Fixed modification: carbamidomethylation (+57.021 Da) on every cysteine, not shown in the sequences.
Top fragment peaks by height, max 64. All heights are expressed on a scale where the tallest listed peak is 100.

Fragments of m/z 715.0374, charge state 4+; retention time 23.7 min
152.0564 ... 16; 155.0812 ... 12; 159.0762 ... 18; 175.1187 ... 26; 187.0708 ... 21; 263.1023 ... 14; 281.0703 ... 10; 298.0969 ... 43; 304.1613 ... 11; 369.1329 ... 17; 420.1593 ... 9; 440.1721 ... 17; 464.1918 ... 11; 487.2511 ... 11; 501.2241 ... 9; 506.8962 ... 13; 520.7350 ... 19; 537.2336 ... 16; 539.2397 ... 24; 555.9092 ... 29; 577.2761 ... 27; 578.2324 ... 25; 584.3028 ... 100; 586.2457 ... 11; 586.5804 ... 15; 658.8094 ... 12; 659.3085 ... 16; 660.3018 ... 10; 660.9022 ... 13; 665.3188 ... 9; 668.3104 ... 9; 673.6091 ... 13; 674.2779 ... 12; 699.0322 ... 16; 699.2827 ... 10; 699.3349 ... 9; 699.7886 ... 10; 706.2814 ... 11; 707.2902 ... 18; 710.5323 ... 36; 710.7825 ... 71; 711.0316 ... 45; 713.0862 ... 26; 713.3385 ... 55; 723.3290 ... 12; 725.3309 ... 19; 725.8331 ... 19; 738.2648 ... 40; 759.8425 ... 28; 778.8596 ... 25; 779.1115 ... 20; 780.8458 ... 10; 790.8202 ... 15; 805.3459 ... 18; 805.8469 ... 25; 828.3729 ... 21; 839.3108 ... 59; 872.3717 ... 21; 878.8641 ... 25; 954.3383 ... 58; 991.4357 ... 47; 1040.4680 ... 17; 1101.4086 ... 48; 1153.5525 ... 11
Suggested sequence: CHAAVKPGTYYSNCM(ox)FDTCNCER (0.99)
Calculated monoisotopic mass: 2856.1183 Da
Precursor mass error: +0.8 ppm
Bonds covered: 15 of 22
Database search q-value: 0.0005
Peak identities: int PG 155.0812; int GT 159.0762; y1 175.1187; int FD 263.1023; b2 298.0969; y2 304.1613; b3 369.1329; y6^2 420.1593; b4 440.1721; y3 464.1918; b14^3 537.2336; b5 539.2397; y4 578.2324; b15^3 586.2457; b15^3 isotope 586.5804; b12-H2O^2 659.3085; b12^2 668.3104; b17^3 673.6091; prec-CH4SO^4 699.0322; prec-CH4SO^4 isotope 699.2827; b18^3 707.2902; prec-H2O^4 710.5323; prec-NH3^4 710.7825; prec-NH3^4 isotope 711.0316; b13^2 725.3309; b13^2 isotope 725.8331; y5 738.2648; b14^2 805.3459; b14^2 isotope 805.8469; y6 839.3108; b15^2 878.8641; y7 954.3383; y8 1101.4086

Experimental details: Enzyme used for proteolysis: trypsin. Which fragmentation method? HCD.